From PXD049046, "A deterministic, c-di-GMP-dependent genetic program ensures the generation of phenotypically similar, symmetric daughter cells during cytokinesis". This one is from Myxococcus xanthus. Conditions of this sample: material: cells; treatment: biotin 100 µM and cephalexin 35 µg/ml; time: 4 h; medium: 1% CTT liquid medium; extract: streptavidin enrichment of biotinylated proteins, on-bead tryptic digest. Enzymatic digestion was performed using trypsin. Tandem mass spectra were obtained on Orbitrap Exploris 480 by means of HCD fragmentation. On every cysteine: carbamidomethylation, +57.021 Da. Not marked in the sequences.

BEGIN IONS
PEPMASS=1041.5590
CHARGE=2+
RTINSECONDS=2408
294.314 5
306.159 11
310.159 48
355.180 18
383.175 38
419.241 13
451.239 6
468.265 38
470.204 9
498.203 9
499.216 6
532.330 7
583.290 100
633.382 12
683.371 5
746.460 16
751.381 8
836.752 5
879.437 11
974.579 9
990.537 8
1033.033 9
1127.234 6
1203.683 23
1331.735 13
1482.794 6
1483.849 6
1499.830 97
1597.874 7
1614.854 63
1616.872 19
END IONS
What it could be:
* LK(+226.08)DPAQTQEVLTLLMR: 90%
Molecular formula: C91H156N24O27S2
Monoisotopic mass: 2081.1013 Da
Error: +1.0 ppm
Bond coverage: 10 of 15
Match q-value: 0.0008
Measured neutral mass: 2081.103 Da
Residues whose order the peaks leave open: L1-K2, P4-A5, T7-Q8, E9-V10, M15-R16
Ion assignments: y2 at 306.159 | y3 at 419.241 | y4 at 532.330 | y5 at 633.382 | y6 at 746.460 | y8 at 974.579 | y10 at 1203.683 | y11 at 1331.735 | y13 at 1499.830 | y14 at 1614.854 | b2 at 468.265 | b3 at 583.290 | b5 at 751.381 | b6 at 879.437 | y13-NH3 at 1482.794 | b2-NH3 at 451.239 | p-NH3²⁺ at 1033.033 | int. K(+226.08)D at 470.204